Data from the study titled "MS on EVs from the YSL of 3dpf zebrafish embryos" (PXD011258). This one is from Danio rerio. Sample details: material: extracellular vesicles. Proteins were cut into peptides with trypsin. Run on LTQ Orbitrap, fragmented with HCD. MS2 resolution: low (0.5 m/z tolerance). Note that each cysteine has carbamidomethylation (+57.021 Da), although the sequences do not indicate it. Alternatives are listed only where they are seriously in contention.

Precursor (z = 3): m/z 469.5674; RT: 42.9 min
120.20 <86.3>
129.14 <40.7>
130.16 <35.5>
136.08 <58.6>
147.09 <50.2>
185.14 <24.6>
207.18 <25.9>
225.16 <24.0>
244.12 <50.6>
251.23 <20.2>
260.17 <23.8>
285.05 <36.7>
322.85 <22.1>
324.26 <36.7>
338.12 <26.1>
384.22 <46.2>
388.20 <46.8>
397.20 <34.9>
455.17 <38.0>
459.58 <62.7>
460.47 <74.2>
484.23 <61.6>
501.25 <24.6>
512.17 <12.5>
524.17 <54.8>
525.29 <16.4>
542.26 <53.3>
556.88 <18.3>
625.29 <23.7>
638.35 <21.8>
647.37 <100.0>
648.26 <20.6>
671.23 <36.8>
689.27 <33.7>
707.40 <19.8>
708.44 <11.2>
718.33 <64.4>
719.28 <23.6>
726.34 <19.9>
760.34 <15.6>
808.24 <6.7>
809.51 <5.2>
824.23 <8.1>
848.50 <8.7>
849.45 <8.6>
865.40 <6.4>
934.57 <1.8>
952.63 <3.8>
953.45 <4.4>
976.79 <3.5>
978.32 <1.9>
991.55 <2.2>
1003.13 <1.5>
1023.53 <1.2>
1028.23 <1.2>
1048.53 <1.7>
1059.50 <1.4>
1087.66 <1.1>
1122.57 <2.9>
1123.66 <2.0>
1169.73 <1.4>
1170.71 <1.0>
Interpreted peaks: y1-H2O+ at 129.14, imm(Y) at 136.08, y1+ at 147.09, y2+ at 260.17, b2+ at 285.05, y5++ at 324.26, b3+ at 384.22, y3+ at 397.20, b4+ at 455.17, y4+ at 484.23, y9++ at 512.17, b5-H2O+ at 524.17, b5-H2O+ M+1 at 525.29, b5+ at 542.26, y5+ at 647.37, y5+ M+1 at 648.26, b6-H2O+ at 671.23, b6+ at 689.27, y6+ at 718.33, y6+ M+1 at 719.28, b7+ at 760.34, y7+ at 865.40, y8+ at 952.63, y9+ at 1023.53, y10+ at 1122.57, y10+ M+1 at 1123.66
Best candidate: M[Oxidation]HVASFAYSHIK (favoured, 80%) / MH[Oxidation]VASFAYSHIK (outside chance, 15%)
Too few site-determining ions to place the modification firmly.
Measured neutral mass: 1405.680 Da